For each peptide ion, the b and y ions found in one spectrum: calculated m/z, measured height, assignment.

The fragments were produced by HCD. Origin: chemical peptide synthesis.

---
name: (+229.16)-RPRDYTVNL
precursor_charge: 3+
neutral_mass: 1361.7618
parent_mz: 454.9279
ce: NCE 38
ms2:
  - [132.102, 57, "y1"]
  - [193.639, 11, "b1++"]
  - [246.145, 23, "y2"]
  - [320.216, 36, "b3++"]
  - [377.730, 100, "b4++"]
  - [386.271, 20, "b1"]
  - [446.261, 2, "y4"]
  - [459.261, 21, "b5++"]
  - [509.785, 98, "b6++"]
  - [559.319, 70, "b7++"]
  - [609.324, 11, "y5"]
  - [616.341, 86, "b8++"]
  - [1018.563, 2, "b6"]

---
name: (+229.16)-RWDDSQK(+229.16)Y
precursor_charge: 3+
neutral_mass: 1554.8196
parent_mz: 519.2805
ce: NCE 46
ms2:
  - [182.081, 49, "y1"]
  - [193.639, 33, "b1++"]
  - [344.192, 100, "b3++"]
  - [386.271, 32, "b1"]
  - [401.706, 67, "b4++"]
  - [445.222, 9, "b5++"]
  - [539.339, 58, "y2"]
  - [667.398, 9, "y3"]
  - [687.378, 34, "b3"]
  - [754.430, 23, "y4"]
  - [802.405, 55, "b4"]
  - [869.457, 11, "y5"]
  - [889.437, 24, "b5"]
  - [1017.495, 24, "b6"]

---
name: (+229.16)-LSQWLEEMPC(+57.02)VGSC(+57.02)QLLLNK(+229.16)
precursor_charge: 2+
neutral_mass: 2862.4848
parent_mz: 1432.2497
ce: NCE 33
ms2:
  - [343.254, 30, "b1"]
  - [376.276, 63, "y1"]
  - [430.286, 17, "b2"]
  - [490.319, 57, "y2"]
  - [558.345, 40, "b3"]
  - [603.403, 50, "y3"]
  - [716.487, 33, "y4"]
  - [744.424, 47, "b4"]
  - [829.571, 17, "y5"]
  - [857.508, 57, "b5"]
  - [957.629, 10, "y6"]
  - [986.551, 50, "b6"]
  - [1115.593, 87, "b7"]
  - [1117.660, 10, "y7"]
  - [1204.692, 7, "y8"]
  - [1246.634, 100, "b8"]
  - [1261.714, 40, "y9"]
  - [1602.786, 13, "b11"]
  - [1617.865, 67, "y12"]

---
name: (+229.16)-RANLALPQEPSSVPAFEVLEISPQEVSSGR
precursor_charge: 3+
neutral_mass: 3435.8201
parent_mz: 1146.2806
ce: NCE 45
ms2:
  - [175.119, 35, "y1"]
  - [232.140, 8, "y2"]
  - [286.179, 5, "b3++"]
  - [319.172, 10, "y3"]
  - [342.721, 10, "b4++"]
  - [378.240, 31, "b5++"]
  - [386.271, 15, "b1"]
  - [406.204, 18, "y4"]
  - [434.782, 40, "b6++"]
  - [457.308, 5, "b2"]
  - [483.308, 20, "b7++"]
  - [505.273, 29, "y5"]
  - [547.338, 43, "b8++"]
  - [571.351, 16, "b3"]
  - [611.859, 48, "b9++"]
  - [634.315, 15, "y6"]
  - [660.385, 7, "b10++"]
  - [684.435, 22, "b4"]
  - [703.901, 9, "b11++"]
  - [747.417, 11, "b12++"]
  - [755.473, 75, "b5"]
  - [762.374, 6, "y7"]
  - [796.952, 8, "b13++"]
  - [859.427, 55, "y8"]
  - [868.557, 100, "b6"]
  - [946.459, 49, "y9"]
  - [965.609, 4, "b7"]
  - [1059.543, 38, "y10"]
  - [1093.668, 19, "b8"]
  - [1188.585, 32, "y11"]
  - [1222.711, 47, "b9"]
  - [1301.670, 27, "y12"]
  - [1400.738, 12, "y13"]
  - [1493.827, 6, "b12"]
  - [1529.781, 4, "y14"]

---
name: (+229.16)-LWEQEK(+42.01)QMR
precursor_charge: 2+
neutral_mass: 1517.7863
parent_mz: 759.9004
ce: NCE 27
ms2:
  - [175.119, 38, "y1"]
  - [306.159, 8, "y2"]
  - [343.254, 100, "b1"]
  - [434.218, 8, "y3"]
  - [529.334, 26, "b2"]
  - [543.295, 9, "b6++"]
  - [604.324, 36, "y4"]
  - [658.376, 39, "b3"]
  - [672.845, 2, "b8++"]
  - [733.366, 9, "y5"]
  - [786.435, 16, "b4"]
  - [861.425, 30, "y6"]
  - [915.477, 33, "b5"]
  - [990.467, 20, "y7"]
  - [1085.583, 14, "b6"]
  - [1176.547, 54, "y8"]
  - [1213.641, 14, "b7"]
  - [1344.682, 10, "b8"]

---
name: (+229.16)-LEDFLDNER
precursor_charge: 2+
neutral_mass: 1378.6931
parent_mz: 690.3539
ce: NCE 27
ms2:
  - [175.119, 43, "y1"]
  - [343.254, 21, "b1"]
  - [418.204, 100, "y3"]
  - [472.297, 14, "b2"]
  - [587.324, 86, "b3"]
  - [734.392, 21, "b4"]
  - [793.384, 71, "y6"]
  - [847.476, 21, "b5"]
  - [908.411, 14, "y7"]
  - [962.503, 79, "b6"]
  - [1037.453, 14, "y8"]
  - [1076.546, 7, "b7"]
  - [1205.589, 21, "b8"]

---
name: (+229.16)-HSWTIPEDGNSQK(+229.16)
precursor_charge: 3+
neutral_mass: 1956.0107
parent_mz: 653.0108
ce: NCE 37
ms2:
  - [227.634, 2, "b2++"]
  - [320.674, 15, "b3++"]
  - [367.229, 32, "b1"]
  - [371.198, 13, "b4++"]
  - [376.276, 61, "y1"]
  - [427.740, 2, "b5++"]
  - [454.261, 31, "b2"]
  - [504.334, 35, "y2"]
  - [552.280, 23, "y8++"]
  - [591.366, 49, "y3"]
  - [640.340, 31, "b3"]
  - [705.409, 13, "y4"]
  - [741.388, 100, "b4"]
  - [762.431, 33, "y5"]
  - [854.472, 39, "b5"]
  - [877.458, 37, "y6"]
  - [1006.500, 16, "y7"]
  - [1080.568, 2, "b7"]
  - [1103.553, 45, "y8"]
  - [1195.594, 2, "b8"]